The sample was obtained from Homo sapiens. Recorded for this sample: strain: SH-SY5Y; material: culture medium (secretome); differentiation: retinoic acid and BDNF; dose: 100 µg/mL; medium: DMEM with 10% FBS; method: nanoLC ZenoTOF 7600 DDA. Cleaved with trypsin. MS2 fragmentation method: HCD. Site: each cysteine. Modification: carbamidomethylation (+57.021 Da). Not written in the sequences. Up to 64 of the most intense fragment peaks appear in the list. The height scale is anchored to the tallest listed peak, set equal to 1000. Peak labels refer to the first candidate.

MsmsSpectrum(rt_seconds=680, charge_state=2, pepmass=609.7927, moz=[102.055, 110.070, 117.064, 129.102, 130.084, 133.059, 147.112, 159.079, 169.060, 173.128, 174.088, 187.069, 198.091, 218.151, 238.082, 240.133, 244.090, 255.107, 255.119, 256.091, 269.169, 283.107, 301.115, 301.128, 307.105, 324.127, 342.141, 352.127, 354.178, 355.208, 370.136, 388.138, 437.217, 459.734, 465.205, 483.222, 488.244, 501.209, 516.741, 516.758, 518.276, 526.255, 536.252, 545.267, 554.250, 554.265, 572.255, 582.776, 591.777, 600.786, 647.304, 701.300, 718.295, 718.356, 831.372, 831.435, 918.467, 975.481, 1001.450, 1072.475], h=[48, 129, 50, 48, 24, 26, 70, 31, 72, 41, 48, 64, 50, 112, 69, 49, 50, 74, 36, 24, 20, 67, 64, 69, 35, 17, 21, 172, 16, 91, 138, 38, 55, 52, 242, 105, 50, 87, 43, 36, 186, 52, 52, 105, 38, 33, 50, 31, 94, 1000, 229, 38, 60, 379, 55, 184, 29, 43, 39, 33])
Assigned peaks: 147.112 [y1], 218.151 [y2], 355.208 [y3], 518.276 [y4], 647.304 [y5], 718.356 [y6], 831.435 [y7], 918.467 [y8], 459.734 [y8^2], 975.481 [y9], 488.244 [y9^2], 516.758 [y10^2], 545.267 [y11^2], 187.069 [b2], 244.090 [b3], 301.115 [b4], 701.300 [b8], 1001.450 [b10], 1072.475 [b11], 129.102 [y1-H2O], 130.084 [y1-NH3], 169.060 [b2-H2O], 283.107 [b4-H2O], 370.136 [b5-H2O], 483.222 [b6-H2O], 554.250 [b7-H2O], 102.055 [a1], 159.079 [a2], 600.786 [parent-H2O^2], 301.128 [int YH], 501.209 [int AEYH], 110.070 [imm. H]
Possible peptides:
#1 EGGGSLAEYHAK [0.99]
Mods: none | Protein: Apolipoprotein A-I (APOA1, P15497) | Organism: Bos taurus | Precursor neutral mass: 1217.571 Da | Order not shown by the fragments: none